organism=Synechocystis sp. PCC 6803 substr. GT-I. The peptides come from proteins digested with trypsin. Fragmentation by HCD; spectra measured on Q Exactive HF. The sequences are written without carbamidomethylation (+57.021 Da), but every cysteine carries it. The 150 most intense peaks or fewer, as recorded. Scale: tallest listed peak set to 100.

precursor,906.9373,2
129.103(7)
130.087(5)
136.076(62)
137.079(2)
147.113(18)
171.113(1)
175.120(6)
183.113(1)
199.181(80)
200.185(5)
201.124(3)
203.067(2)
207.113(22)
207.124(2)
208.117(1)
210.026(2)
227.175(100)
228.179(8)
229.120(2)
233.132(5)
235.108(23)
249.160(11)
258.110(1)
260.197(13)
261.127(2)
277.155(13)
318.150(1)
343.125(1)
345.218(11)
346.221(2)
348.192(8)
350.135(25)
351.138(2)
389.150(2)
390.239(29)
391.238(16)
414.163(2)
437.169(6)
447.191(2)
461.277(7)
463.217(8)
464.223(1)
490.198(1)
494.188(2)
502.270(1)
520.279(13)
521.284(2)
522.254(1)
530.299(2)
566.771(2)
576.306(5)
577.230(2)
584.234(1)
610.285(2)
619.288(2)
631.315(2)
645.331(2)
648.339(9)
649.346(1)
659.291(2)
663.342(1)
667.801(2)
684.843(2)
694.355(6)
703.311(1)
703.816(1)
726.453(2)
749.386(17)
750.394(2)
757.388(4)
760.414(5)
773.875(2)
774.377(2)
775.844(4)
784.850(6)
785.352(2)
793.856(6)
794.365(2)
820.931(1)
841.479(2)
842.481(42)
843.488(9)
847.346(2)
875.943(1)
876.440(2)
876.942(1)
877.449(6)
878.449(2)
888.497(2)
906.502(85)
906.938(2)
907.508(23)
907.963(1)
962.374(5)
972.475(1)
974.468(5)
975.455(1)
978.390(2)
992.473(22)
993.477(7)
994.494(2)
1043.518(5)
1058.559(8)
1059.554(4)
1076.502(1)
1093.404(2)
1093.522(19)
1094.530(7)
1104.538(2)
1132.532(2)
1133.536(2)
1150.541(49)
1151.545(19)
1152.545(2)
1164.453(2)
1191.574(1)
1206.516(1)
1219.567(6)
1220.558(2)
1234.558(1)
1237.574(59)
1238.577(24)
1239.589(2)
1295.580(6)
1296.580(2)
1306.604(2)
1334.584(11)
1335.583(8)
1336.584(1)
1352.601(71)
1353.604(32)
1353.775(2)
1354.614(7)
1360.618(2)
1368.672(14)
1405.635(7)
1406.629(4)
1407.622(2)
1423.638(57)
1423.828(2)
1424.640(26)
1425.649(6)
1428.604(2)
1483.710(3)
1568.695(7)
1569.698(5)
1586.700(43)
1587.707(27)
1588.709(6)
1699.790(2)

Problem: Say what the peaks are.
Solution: 147.11 is y1 +K | 260.20 is y2 +L | 520.28 is y4 +EM | 648.34 is y5 +Q | 749.39 is y6 +T | 877.45 is y7 +Q | 992.47 is y8 +S[+27.9949] | 1093.52 is y9 +T | 1150.54 is y10 +G | 1237.57 is y11 +S | 619.29 is y11^2+ | 1352.60 is y12 +D | 1423.64 is y13 +A | 1586.70 is y14 +Y | 793.86 is y14^2+ | 1699.79 is y15 +L | 227.18 is b2 +IL | 390.24 is b3 +Y | 461.28 is b4 +A | 576.31 is b5 +D | 663.34 is b6 +S | 129.10 is y1-18 | 130.09 is y1-17 | 502.27 is y4-18 | 631.32 is y5-17 | 974.47 is y8-18 | 1076.50 is y9-17 | 1132.53 is y10-18 | 566.77 is y10-18^2+ | 1219.57 is y11-18 | 610.29 is y11-18^2+ | 1334.58 is y12-18 | 667.80 is y12-18^2+ | 703.31 is y13-18^2+ | 703.82 is y13-17^2+ | 1568.70 is y14-18 | 784.85 is y14-18^2+ | 645.33 is b6-18 | 199.18 is a2 | 906.94 is prec^2+ | 203.07 is int. DS | 207.11 is int. YA-28 | 235.11 is int. YA | 249.16 is int. LY-28 | 258.11 is int. QE | 277.16 is int. LY | 348.19 is int. LYA | 350.14 is int. YAD | 389.15 is int. QEM | 437.17 is int. YADS | 463.22 is int. LYAD | 490.20 is int. TQEM | 136.08 is Imm-Y | 137.08 is Imm-Y isotope | 200.19 is a2 isotope | 208.12 is int. YA-28 isotope | 228.18 is b2 isotope | 351.14 is int. YAD isotope | 464.22 is int. LYAD isotope | 521.28 is y4 isotope | 649.35 is y5 isotope | 750.39 is y6 isotope | 785.35 is y14-18^2+ isotope | 794.37 is y14^2+ isotope | 878.45 is y7 isotope | 993.48 is y8 isotope | 1094.53 is y9 isotope | 1133.54 is y10-18 isotope | 1151.55 is y10 isotope | 1152.55 is y10 2nd isotope | 1238.58 is y11 isotope | 1239.59 is y11 2nd isotope | 1335.58 is y12-18 isotope | 1336.58 is y12-18 2nd isotope | 1353.60 is y12 isotope | 1354.61 is y12 2nd isotope | 1424.64 is y13 isotope | 1425.65 is y13 2nd isotope | 1569.70 is y14-18 isotope | 1587.71 is y14 isotope | 1588.71 is y14 2nd isotope

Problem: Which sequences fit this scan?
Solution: ILYADSGTS[+27.9949]QTQEMLK
How sure: probable

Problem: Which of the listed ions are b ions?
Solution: b2, b3, b4, b5 and b6.

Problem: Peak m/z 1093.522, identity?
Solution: m/z 1093.522 is labelled y9, which refers to the last 9 residues (TSQTQEMLK), charge 1+.

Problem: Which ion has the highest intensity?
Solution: The peak at m/z 227.175 belongs to b2, i.e. the first 2 residues (IL), charge 1+.